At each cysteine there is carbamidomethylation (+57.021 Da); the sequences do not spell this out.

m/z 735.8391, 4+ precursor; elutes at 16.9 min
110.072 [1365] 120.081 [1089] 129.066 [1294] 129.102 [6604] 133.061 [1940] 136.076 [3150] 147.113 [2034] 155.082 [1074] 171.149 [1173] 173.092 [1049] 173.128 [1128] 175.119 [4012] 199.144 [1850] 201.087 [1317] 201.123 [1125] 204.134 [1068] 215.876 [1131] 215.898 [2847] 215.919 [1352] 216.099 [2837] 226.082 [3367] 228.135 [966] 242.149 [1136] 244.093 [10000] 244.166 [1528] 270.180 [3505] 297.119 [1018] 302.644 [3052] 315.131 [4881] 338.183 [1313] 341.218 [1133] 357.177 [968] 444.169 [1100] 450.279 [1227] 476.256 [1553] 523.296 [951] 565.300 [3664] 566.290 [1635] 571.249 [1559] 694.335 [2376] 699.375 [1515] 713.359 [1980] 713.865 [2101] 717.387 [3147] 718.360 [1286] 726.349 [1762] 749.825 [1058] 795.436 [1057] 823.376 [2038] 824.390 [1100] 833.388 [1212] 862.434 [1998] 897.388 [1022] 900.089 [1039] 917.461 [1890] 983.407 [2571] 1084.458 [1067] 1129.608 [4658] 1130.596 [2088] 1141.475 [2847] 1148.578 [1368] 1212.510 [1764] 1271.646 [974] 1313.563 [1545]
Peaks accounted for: 175.119 (y1 +R); 565.300 (y4 +MMK); 694.335 (y5 +E); 823.376 (y6 +E); 983.407 (y7 +C); 1084.458 (y8 +T); 1141.475 (y9 +G); 571.249 (y9 2+); 1212.510 (y10 +A); 1313.563 (y11 +T); 749.825 (y13 2+ +NA); 244.093 (b2 +(+27.99)-SQ); 315.131 (b3 +A); 444.169 (b4 +E); 226.082 (b2-H2O); 297.119 (b3-H2O); 216.099 (a2); 129.066 (int AG); 155.082 (int AT-H2O); 173.092 (int AT); 201.087 (int AE); 228.135 (int LN); 110.072 (immonium H); 136.076 (immonium Y)
Best match: (+27.99)-SQAETGEIKGHYLNATAGTCEEMMKR
Match probability: 0.50
Runners-up: S(+27.99)QAETGEIKGHYLNATAGTCEEMMKR - 0.40

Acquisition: Species: Brachypodium distachyon. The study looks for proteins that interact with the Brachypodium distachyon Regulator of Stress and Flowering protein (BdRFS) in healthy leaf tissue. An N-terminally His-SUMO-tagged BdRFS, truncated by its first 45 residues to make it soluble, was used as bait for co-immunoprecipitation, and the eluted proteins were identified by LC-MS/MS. Experimental condition: material: leaf; health: healthy; extract: co-immunoprecipitation eluate, in-gel trypsin digest. Protease used: trypsin. MS2 spectra: HCD, acquired on Q Exactive HF.